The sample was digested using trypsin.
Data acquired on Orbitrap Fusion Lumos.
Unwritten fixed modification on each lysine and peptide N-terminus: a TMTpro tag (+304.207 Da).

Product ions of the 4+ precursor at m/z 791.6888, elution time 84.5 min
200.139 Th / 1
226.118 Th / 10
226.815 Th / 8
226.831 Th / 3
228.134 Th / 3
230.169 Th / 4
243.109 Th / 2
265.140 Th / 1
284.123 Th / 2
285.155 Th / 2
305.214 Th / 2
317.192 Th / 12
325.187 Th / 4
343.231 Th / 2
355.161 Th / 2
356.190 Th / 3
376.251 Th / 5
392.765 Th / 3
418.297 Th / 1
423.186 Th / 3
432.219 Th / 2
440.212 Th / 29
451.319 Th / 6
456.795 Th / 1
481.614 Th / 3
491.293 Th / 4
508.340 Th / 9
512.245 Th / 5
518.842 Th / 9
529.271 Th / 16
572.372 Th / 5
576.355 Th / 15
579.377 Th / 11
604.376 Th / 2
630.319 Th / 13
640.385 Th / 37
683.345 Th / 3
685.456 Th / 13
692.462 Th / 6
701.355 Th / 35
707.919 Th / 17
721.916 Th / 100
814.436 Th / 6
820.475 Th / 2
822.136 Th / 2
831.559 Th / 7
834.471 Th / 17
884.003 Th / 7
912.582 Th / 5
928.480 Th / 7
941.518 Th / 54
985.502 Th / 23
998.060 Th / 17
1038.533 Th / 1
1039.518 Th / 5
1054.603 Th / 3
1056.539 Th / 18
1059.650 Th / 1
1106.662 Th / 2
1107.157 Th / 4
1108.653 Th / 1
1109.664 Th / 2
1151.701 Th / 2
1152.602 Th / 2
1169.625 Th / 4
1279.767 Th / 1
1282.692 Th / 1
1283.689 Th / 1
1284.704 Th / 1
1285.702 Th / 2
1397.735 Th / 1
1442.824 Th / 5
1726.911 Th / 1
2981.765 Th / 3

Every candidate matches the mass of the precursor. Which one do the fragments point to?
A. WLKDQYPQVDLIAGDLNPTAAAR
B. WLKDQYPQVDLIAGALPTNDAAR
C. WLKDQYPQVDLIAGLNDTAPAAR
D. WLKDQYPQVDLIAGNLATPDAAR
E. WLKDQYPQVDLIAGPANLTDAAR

WLKDQYPQVDLIAGNLATPDAAR (D). Matched b and y ions per candidate: 21 for A, 22 for B, 22 for C, 26 for D and 22 for E.

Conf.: very high, 99%
Interpreted peaks:
b6(2+): 721.916
b10(2+): 941.518
b5(2+): 640.385
y7: 701.355
internal PQVD: 440.212
y10: 985.502
y11: 1056.539
b8(2+): 834.471
b11(2+): 998.060
y5: 529.271
b4(2+): 576.355
y6: 630.319
y3: 317.192
internal PQ: 226.118
b3(2+): 518.842
y9: 928.480
b9(2+): 884.003
y8: 814.436
y11-17: 1039.518
y5-17: 512.245
b6: 1442.824
y12: 1169.625
b1: 491.293
internal PQV: 325.187
y7-18: 683.345
b12(2+): 1054.603
internal IAGN: 356.190
internal QV: 228.134
b2: 604.376
internal AGN: 243.109
whole tag: 305.214
internal PDA: 284.123
internal PDAA: 355.161
b4: 1151.701
y4: 432.219
internal GNL: 285.155
y12-17: 1152.602
b5: 1279.767
internal QV-28: 200.139
y14: 1397.735
y5(2+): 265.140
y11-18: 1038.533